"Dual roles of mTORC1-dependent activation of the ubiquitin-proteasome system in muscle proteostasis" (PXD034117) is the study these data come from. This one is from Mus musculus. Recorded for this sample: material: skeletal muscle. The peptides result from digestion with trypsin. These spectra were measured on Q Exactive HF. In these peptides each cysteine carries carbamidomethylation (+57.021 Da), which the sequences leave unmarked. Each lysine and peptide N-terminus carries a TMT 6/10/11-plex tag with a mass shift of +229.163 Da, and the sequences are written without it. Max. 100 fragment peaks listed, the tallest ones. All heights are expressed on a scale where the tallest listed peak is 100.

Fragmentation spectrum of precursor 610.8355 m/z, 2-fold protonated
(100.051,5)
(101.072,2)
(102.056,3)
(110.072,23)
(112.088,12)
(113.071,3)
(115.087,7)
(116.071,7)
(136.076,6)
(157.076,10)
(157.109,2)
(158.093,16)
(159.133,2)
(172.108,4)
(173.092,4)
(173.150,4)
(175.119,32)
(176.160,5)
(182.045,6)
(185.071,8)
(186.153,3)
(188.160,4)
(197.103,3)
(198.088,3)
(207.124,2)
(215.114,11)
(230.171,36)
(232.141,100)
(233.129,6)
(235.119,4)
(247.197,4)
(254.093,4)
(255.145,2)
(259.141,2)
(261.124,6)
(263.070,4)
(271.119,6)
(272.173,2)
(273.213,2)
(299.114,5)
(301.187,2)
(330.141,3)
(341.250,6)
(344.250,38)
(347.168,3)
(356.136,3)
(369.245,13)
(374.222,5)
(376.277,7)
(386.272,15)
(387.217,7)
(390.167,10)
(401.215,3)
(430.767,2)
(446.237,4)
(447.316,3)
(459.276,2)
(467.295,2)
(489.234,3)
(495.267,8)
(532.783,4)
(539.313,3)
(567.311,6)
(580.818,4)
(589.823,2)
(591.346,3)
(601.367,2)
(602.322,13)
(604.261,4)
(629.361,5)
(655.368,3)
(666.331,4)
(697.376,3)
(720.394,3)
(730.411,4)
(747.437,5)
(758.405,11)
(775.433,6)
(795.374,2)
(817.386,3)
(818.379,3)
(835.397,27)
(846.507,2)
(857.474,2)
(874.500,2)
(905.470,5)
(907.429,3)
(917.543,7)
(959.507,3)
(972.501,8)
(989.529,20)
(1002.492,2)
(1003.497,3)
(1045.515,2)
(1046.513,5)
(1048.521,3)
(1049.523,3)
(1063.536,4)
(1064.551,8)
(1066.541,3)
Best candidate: RPYEVDGR
Confidence: 99%
PTMs: only the fixed ones
Formula: C50[13C]4H86N15[15N]O16
Cleavages seen: 5 of 7
Protein match: Scaffold attachment factor B1 (Safb, D3YXK2)
Taxon: Mus musculus
Order not fixed by the main ion series: P2-E4
Fragment assignments: 102.06 [E immonium]; 112.09 [R-NH3 immonium]; 136.08 [Y immonium]; 157.11 [y1-H2O]; 158.09 [y1-NH3]; 175.12 [y1]; 215.11 [y2-NH3]; 230.17 [whole tag]; 232.14 [y2]; 233.13 [internal PY-CO]; 261.12 [internal PY]; 330.14 [y3-NH3]; 347.17 [y3]; 386.27 [b1]; 390.17 [internal PYE]; 446.24 [y4]; 489.23 [internal PYEV]; 495.27 [b6 2+]; 602.32 [parent-NH3 2+]; 604.26 [internal PYEVD]; 629.36 [b3-NH3]; 747.44 [a4]; 758.41 [b4-NH3]; 775.43 [b4]; 817.39 [y7-H2O]; 835.40 [y7]; 846.51 [a5]; 857.47 [b5-NH3]; 874.50 [b5]; 972.50 [b6-NH3]; 989.53 [b6]